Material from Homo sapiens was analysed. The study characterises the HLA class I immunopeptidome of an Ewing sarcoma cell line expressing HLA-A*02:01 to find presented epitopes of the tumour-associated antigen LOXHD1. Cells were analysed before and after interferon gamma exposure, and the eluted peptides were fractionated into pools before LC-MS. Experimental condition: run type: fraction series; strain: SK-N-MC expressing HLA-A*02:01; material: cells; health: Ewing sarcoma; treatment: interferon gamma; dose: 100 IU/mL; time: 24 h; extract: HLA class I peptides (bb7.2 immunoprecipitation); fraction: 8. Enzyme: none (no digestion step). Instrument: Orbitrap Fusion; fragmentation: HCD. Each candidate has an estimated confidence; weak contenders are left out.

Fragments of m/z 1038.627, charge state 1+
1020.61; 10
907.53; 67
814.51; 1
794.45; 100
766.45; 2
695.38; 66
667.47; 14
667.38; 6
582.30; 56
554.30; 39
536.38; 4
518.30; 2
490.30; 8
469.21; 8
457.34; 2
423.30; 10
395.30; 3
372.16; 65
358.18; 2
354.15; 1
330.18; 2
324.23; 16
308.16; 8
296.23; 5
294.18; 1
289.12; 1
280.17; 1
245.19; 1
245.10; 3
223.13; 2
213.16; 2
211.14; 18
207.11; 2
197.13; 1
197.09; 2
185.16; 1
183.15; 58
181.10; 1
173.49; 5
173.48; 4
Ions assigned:
183.15 internal PI-CO
185.16 internal IV-CO
197.13 a2
211.14 internal PI
213.16 internal IV
245.10 internal M(ox)P
245.19 y2
308.16 b3-CH4SO
324.23 internal PII
358.18 internal LM(ox)P
372.16 b3
423.30 internal PIIV
457.34 y4
469.21 b4
518.30 b5-CH4SO
536.38 internal PIIVL
554.30 a5
582.30 b5
667.38 a6
667.47 y6
695.38 b6
766.45 a7
794.45 b7
814.51 y7
907.53 b8
1020.61 precursor-H2O
Assignment: (pyro)-QLM(ox)PIIVLI [0.99]
PTMs: cyclisation to pyroglutamate on the N-terminus and oxidation on M3; Calculated mass: 1037.6195 Da; Share of listed intensity explained: 94%; Cleavages seen: 7 of 8; Protein match: DnaJ homolog subfamily B member 14 (DNAJB14, Q8TBM8); Protein's organism: Homo sapiens; Neutral mass: 1037.620 Da; Residues whose order the peaks leave open: Q1-L2